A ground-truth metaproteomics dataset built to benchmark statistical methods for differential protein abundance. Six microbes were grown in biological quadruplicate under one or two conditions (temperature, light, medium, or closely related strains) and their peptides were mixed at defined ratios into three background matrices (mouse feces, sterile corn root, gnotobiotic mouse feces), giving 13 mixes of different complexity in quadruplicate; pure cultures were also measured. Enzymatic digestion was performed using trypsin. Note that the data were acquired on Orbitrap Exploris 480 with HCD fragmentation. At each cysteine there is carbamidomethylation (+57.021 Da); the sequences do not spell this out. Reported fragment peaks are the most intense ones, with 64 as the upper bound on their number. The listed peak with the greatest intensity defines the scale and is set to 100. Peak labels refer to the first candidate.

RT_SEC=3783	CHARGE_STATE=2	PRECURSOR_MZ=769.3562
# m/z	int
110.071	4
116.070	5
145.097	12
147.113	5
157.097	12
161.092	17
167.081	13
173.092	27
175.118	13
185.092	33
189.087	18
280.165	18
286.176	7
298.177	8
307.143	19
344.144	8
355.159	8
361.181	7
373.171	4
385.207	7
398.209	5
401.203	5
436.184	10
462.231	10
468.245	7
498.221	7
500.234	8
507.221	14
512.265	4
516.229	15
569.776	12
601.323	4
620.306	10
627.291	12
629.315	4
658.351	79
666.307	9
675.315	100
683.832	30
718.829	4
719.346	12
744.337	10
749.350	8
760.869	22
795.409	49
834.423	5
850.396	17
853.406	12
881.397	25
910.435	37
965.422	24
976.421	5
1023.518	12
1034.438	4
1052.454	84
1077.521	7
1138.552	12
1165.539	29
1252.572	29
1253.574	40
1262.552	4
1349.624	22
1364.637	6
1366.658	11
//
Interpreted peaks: 147.113 y1+ | 157.097 SP-CO internal | 161.092 a2+ | 167.081 SP-H2O internal | 185.092 SP internal | 189.087 b2+ | 280.165 PSI-H2O internal | 298.177 PSI internal | 307.143 y2+ | 355.159 b4-H2O+ | 373.171 b4+ | 385.207 SPSI internal | 436.184 y3+ | 468.245 b5-H2O+ | 500.234 PSISD internal | 507.221 y4+ | 620.306 y5+ | 666.307 y12-H2O++ | 675.315 y12++ | 718.829 y13++ | 749.350 y6+ | 850.396 y7+ | 965.422 y8+ | 1034.438 y9-H2O+ | 1052.454 y9+ | 1165.539 y10+ | 1252.572 y11+ | 1349.624 y12+
Sequences that fit:
1. TSPSISDTELAECK: confident, 99%
Calculated mass: 1536.6978 Da | Intensity explained: 50% | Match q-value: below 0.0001 | Organism: Rhizobium leguminosarum | Neutral mass: 1536.698 Da | Order not fixed by the main ion series: none
Likely also present: TALDDIDHPVTGER (2+, m/z 769.88): 173.092 b2+ | 175.118 y1+ | 286.176 b3+ | 361.181 y3+ | 401.203 b4+ | 462.231 y4+ | 516.229 b5+ | 629.315 b6+ | 658.351 y6+ | 744.337 b7+ | 795.409 y7+ | 881.397 b8+ | 910.435 y8+ | 1023.518 y9+ | 1077.521 b10+ | 1138.552 y10+ | 1253.574 y11+ | 1364.637 b13+ | 1366.658 y12+